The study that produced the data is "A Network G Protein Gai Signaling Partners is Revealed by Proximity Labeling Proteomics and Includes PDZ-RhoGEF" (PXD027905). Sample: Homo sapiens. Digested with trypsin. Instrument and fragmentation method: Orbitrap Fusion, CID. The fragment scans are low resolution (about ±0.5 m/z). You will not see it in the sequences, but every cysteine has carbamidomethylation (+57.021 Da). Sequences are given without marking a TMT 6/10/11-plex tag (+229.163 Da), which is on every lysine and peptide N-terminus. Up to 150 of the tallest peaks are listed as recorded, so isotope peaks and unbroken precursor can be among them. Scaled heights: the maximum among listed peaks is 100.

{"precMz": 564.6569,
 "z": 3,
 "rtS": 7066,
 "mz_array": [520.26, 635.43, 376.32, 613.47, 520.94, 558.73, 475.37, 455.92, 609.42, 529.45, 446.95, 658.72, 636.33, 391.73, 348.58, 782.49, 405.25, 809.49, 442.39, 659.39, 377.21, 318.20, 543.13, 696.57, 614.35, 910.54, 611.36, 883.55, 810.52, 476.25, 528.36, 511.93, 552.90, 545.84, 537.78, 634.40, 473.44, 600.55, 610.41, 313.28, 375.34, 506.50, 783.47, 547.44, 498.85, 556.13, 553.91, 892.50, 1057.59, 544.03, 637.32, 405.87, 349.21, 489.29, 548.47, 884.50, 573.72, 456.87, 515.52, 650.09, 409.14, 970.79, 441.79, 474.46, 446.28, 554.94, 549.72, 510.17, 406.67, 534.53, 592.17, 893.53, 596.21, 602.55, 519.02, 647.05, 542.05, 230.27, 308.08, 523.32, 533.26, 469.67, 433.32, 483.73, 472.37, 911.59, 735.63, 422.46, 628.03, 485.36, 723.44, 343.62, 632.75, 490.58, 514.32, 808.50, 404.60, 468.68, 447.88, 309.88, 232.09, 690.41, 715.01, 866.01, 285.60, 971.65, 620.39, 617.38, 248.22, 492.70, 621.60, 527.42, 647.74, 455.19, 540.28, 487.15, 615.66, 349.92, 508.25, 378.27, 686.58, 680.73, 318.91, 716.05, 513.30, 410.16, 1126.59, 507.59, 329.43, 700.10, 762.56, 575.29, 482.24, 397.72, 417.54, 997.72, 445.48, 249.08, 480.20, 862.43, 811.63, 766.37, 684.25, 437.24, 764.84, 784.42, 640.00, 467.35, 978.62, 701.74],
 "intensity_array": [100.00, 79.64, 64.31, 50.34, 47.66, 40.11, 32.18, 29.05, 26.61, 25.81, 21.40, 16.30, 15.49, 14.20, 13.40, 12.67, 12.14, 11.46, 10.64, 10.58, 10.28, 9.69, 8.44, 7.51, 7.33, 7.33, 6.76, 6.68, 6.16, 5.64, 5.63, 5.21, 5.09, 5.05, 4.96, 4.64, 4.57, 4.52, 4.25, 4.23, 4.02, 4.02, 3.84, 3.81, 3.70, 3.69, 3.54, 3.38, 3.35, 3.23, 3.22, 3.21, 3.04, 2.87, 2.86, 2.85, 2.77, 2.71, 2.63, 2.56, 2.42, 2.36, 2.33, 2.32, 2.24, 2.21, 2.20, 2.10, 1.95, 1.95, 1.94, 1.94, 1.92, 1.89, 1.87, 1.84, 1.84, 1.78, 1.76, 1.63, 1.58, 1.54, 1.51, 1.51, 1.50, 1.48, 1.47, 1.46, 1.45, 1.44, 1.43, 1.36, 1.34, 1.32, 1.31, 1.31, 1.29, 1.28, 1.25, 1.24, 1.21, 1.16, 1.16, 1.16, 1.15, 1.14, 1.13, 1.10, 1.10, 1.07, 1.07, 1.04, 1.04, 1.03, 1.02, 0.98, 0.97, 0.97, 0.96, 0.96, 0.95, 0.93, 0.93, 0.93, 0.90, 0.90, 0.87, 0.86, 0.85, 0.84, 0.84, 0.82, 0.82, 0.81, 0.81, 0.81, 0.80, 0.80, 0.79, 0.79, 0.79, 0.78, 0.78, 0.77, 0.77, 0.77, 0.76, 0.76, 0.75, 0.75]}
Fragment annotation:
376.32  y1
475.37  y2
635.43  y3
318.20  y3²⁺
782.49  y4
391.73  y4²⁺
883.55  y5
442.39  y5²⁺
498.85  y6²⁺
528.36  b3
696.57  b5
348.58  b5²⁺
809.49  b6
405.25  b6²⁺
910.54  b7
455.92  b7²⁺
1057.59  b8
529.45  b8²⁺
609.42  b9²⁺
658.72  b10²⁺
892.50  b7-H2O
446.95  b7-H2O²⁺
520.26  b8-H2O²⁺
558.73  p-H2O³⁺
377.21  y1 13C
476.25  y2 13C
636.33  y3 13C
783.47  y4 13C
810.52  b6 13C
884.50  y5 13C
893.53  b7-H2O 13C
911.59  b7 13C
Ranked matches:
1) SPNPALTFCVK, probability 99%
Modifications: only the fixed ones
Elemental formula: C71[13C]8H128N16[15N]2O20S
Matched intensity: 64%
Bond coverage: 7 of 10
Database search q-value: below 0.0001
Organism: Homo sapiens
Residues the ladder does not order: S1-N3, P4-A5